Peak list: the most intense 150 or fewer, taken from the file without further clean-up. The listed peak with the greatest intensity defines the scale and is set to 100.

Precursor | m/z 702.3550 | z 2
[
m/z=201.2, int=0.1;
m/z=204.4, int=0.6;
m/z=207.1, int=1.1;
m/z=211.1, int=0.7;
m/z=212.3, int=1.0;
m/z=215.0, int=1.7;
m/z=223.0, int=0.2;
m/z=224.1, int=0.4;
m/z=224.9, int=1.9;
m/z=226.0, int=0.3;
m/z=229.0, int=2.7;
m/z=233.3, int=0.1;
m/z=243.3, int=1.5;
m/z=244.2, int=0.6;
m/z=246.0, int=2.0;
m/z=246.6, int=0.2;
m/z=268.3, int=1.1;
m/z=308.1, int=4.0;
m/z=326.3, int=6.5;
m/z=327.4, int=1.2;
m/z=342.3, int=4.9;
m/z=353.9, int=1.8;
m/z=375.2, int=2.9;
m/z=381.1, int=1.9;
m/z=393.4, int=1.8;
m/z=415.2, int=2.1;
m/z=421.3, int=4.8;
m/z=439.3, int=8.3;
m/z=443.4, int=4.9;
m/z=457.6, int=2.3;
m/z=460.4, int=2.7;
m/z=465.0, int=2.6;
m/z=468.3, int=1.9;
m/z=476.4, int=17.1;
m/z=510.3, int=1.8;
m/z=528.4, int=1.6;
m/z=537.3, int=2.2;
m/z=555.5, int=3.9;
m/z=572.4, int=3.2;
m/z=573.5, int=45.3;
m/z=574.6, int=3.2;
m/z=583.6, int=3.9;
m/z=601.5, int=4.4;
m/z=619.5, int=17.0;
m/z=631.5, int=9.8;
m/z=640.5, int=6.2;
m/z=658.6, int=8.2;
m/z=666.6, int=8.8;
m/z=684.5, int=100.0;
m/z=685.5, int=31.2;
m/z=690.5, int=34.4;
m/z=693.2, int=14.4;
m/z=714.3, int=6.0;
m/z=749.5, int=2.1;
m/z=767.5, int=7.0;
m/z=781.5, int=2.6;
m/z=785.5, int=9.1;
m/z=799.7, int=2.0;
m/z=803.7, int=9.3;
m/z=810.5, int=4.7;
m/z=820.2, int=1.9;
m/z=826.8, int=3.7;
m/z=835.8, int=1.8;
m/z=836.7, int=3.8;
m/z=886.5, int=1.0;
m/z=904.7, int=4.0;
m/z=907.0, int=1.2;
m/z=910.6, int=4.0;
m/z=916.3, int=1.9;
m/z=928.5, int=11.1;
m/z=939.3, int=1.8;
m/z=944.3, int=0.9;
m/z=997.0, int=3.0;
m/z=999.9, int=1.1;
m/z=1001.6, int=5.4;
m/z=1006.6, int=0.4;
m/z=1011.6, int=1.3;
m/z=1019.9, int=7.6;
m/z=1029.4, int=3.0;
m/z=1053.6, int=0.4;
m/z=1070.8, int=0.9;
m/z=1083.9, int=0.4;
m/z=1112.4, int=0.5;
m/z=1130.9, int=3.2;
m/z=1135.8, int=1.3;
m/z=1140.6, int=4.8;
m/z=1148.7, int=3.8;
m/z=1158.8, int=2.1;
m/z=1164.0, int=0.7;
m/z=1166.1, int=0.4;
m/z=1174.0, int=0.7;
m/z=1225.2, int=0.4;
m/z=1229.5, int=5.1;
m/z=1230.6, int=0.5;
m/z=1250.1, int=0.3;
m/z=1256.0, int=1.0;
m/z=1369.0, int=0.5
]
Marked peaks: y3 at 375.2, y4 at 476.4, y5 at 619.5, y6 at 690.5, y7 at 803.7, y8 at 904.7, y10 at 1148.7, y11++ at 631.5, b7 at 714.3, b8 at 785.5, b9 at 928.5, b10 at 1029.4, b11 at 1158.8, b6-H2O at 583.6, b8-H2O at 767.5, b9-H2O at 910.6, b11-H2O at 1140.6, p-H2O++ at 693.2
Candidates, best first:
1. AALEDTLAE[+14.0157]TEAR, 90%
Chemical formula: C58H98N16O24; Calculated monoisotopic mass: 1402.6940 Da; Bond coverage: 9 of 12; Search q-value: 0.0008; Protein match: Keratin, type I cytoskeletal 19 (KRT19, P08727); Location: 318-330; Observed mass: 1402.695 Da; Residues whose order the peaks leave open: E4-D5, A12-R13

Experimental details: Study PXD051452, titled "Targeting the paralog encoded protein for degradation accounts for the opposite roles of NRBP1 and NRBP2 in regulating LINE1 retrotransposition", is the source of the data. The sample analysed here came from Homo sapiens. Conditions of this sample: strain: MCF-7; material: cells; extract: immunoprecipitate, in-gel trypsin digest. Digestion enzyme: trypsin. MS2 resolution: low (0.5 m/z tolerance).